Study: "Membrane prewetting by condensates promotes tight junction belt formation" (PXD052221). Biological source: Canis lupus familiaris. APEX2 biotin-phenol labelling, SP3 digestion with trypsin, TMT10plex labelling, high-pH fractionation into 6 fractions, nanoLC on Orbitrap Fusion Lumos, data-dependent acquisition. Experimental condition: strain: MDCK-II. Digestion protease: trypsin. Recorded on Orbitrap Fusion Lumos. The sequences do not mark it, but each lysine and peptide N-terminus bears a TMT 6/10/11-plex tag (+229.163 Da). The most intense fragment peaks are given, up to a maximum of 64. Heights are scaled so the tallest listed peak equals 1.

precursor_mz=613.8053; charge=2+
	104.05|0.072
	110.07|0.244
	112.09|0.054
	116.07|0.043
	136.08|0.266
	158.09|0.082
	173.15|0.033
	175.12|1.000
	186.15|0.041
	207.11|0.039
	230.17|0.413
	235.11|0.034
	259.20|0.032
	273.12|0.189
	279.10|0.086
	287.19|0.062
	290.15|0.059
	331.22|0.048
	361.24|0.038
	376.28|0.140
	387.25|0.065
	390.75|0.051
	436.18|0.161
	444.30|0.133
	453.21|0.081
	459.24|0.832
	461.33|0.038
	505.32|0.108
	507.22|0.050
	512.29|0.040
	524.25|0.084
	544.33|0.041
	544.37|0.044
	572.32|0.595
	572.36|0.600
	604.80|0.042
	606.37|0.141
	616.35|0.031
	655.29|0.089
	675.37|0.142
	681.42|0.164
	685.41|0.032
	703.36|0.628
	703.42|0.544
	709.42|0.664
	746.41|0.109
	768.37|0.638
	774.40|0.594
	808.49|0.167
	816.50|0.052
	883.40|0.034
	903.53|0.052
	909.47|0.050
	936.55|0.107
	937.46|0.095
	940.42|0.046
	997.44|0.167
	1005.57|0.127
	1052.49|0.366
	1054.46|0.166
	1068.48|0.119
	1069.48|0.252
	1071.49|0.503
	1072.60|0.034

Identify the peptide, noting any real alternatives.
1) GGDLMAYDR 99%

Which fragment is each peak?
y1+ (175.12) | b3+ (459.24) | y6+ (768.37) | b5+ (703.36) | b4+ (572.32) | b6+ (774.40) | whole tag (230.17) | b8+ (1052.49) | imm. Y (136.08) | y2-NH3+ (273.12) | y3-NH3+ (436.18) | a5+ (675.37) | a6+ (746.41) | b7+ (937.46) | y5+ (655.29) | internal YD (279.10) | y4+ (524.25) | y1-NH3+ (158.09) | y3+ (453.21) | imm. M (104.05) | b1+ (287.19) | y2+ (290.15) | imm. R-NH3 (112.09) | y4-NH3+ (507.22) | a7+ (909.47) | y8+ (940.42) | parent-H2O++ (604.80) | a4+ (544.33) | internal AY-CO (207.11) | y7+ (883.40) | internal AY (235.11) | a1+ (259.20)

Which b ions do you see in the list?
b1, b3, b4, b5, b6, b7 and b8.

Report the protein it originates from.
Heterogeneous nuclear ribonucleoprotein K (HNRNPK, A0A8C0PNQ1), residues 317 to 325 (shared; other genes: 4).

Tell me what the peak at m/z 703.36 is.
m/z 703.36, ion b5+, the first 5 residues (GGDLM), charge 1+.